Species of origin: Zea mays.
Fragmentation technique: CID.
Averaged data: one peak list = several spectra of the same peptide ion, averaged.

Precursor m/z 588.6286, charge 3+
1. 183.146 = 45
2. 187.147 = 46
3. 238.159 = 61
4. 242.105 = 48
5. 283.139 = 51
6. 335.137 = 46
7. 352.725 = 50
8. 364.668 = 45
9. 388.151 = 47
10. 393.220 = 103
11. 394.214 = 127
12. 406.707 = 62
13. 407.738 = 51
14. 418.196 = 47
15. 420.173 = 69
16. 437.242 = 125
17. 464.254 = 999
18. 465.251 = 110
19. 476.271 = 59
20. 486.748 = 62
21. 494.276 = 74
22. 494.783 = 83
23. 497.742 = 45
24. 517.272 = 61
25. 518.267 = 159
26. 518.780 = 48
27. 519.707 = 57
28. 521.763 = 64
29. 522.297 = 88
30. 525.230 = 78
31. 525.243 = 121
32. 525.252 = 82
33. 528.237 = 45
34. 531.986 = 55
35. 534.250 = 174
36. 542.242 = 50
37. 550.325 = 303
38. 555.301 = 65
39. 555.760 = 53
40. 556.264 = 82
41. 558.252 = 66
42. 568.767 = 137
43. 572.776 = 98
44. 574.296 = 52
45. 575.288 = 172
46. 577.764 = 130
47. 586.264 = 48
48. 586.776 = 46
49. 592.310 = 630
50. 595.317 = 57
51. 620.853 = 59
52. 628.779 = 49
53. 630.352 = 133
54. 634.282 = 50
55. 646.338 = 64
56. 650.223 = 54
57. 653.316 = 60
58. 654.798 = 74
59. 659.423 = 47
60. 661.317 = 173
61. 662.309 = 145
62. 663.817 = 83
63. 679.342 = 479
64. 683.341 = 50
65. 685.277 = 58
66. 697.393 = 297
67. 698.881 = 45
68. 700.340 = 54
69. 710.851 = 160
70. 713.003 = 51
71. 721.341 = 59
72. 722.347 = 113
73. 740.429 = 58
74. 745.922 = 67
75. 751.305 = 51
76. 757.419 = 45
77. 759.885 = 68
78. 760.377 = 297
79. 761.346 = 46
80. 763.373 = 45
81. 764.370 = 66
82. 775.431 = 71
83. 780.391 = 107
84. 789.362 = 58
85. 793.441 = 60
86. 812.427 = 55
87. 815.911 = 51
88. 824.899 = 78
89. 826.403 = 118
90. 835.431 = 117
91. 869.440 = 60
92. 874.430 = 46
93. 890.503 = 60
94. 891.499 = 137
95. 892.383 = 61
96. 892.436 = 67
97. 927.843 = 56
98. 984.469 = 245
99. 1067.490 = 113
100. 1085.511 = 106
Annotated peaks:
393.220 y3
464.254 y4
592.310 y5
679.342 y6
780.391 y7
437.242 b4
550.325 b5
697.393 b6
812.427 b7
406.707 b7++
869.440 b8
984.469 b9
1085.511 b10
586.776 b11++
575.288 y5-NH3
662.309 y6-NH3
763.373 y7-NH3
525.230 y10-H2O++
577.764 b11-H2O++
418.196 internal QAAF
465.251 y4 isotope
Match: LSVHLFN(+0.98)GDTSQAAFR
Chance of being right: 99%
Close rivals: none found
Modifications: deamidation on N7 | Molecular formula: C78H118N22O25 | Calculated monoisotopic mass: 1762.8638 Da | Explained intensity: 42% | Bond coverage: 10 of 15